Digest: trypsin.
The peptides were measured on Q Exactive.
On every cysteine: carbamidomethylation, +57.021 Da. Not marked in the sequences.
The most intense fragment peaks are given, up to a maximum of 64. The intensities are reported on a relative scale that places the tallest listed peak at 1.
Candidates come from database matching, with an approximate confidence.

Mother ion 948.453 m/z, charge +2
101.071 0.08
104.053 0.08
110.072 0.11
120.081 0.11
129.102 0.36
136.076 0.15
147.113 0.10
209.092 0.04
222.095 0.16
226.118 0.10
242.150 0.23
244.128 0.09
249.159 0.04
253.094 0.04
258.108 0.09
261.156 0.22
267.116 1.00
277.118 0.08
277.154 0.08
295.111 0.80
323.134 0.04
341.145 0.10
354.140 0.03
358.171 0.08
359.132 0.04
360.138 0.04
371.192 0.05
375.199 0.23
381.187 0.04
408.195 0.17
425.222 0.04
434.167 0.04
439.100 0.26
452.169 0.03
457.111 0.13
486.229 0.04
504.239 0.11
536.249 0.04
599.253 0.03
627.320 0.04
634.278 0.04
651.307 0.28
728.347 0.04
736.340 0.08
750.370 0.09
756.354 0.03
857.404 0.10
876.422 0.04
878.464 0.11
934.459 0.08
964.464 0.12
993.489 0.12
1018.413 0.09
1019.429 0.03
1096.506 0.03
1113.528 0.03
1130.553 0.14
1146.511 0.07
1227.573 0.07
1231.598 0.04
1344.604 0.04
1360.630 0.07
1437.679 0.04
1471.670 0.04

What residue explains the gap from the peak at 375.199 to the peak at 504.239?
The step is 129.040; glutamate (E) has residue mass 129.043 and matches it.

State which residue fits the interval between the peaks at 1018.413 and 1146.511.
That is a gap of 128.098, so it matches lysine (K) (residue mass 128.095).

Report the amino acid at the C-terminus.
K (lysine).

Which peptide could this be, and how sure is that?
MYLQETHDKVFENNK
Certainty: high, 99%

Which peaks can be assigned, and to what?
immonium Q (101.071), immonium M (104.053), immonium H (110.072), immonium F (120.081), y1-H2O (129.102), immonium Y (136.076), y1 (147.113), int(LQ) (242.150), y2-NH3 (244.128), int(YL-CO) (249.159), int(HD) (253.094), int(QE) (258.108), y2 (261.156), a2 (267.116), int(FE) (277.118), int(YL) (277.154), b2 (295.111), int(THD) (354.140), y3-NH3 (358.171), int(LQE) (371.192), y3 (375.199), int(HDK) (381.187), b3 (408.195), y4-H2O (486.229), y4 (504.239), b4 (536.249), y5-NH3 (634.278), y5 (651.307), y12-NH3²⁺ (736.340), y6 (750.370), y7 (878.464), y8 (993.489), b8 (1018.413), y9-NH3 (1113.528), y9 (1130.553), b9 (1146.511), b10-H2O (1227.573), y10 (1231.598), y11 (1360.630), y12-NH3 (1471.670)

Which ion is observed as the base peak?
Assignment for m/z 267.116: a2, i.e. the first 2 residues (MY), charge 1+, minus CO.